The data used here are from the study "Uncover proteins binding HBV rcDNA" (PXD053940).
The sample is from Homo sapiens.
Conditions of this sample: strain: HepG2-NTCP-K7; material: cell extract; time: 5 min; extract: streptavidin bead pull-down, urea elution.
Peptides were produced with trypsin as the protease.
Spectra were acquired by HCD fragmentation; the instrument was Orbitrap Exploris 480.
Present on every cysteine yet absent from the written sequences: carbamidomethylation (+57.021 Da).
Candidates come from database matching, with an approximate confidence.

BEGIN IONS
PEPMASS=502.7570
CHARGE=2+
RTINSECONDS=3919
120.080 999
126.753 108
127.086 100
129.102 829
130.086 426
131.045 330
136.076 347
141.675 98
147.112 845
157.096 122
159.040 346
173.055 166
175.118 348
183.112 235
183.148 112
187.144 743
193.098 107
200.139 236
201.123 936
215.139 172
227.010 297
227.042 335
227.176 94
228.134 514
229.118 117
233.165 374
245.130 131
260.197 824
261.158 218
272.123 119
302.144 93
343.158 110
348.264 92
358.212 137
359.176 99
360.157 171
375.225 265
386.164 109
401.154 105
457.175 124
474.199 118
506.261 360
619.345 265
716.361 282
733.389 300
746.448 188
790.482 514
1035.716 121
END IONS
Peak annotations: [(147.112, "y1 +K"), (260.197, "y2 +I"), (375.225, "y3 +D"), (506.261, "y4 +M"), (619.345, "y5 +L"), (733.389, "y6 +N"), (159.040, "b1 +[Carbamyl]-D"), (272.123, "b2 +L"), (386.164, "b3 +N"), (129.102, "y1-H2O"), (130.086, "y1-NH3"), (716.361, "y6-NH3"), (131.045, "a1"), (359.176, "NLM internal"), (360.157, "LMD internal"), (474.199, "NLMD internal")]
Putative IDs:
1. [Carbamyl]-DLNLMDIK (prob. 0.90)
Modifications: carbamylation on the N-terminus | Error: -1.4 ppm | Share of listed intensity explained: 40% | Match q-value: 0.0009